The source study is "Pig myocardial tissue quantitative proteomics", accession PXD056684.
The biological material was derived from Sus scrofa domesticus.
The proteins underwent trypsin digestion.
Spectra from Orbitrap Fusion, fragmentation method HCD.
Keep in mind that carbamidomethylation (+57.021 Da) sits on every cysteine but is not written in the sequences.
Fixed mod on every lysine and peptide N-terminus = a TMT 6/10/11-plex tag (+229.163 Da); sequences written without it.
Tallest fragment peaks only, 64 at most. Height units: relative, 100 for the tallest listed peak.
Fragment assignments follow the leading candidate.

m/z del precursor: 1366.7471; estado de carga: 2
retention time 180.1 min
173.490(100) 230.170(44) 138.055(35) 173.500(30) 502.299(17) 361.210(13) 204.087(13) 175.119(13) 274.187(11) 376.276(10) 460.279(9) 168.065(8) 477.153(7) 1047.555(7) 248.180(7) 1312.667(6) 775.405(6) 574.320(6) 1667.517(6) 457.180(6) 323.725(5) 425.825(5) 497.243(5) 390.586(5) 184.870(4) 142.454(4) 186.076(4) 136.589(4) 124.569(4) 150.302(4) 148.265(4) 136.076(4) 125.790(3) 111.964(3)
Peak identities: 175.12 (y1), 230.17 (whole tag), 274.19 (y2), 361.21 (b1), 460.28 (b2), 502.30 (y4), 574.32 (b3)
Best match: MVNSNLASVEELKEIDVEVR (strong)
Calculated monoisotopic mass: 2731.4832 Da
Error: -1.3 ppm
Matched intensity: 27%
Bond coverage: 6 of 19
Stretches of unproven order: S4-D16, V17-E18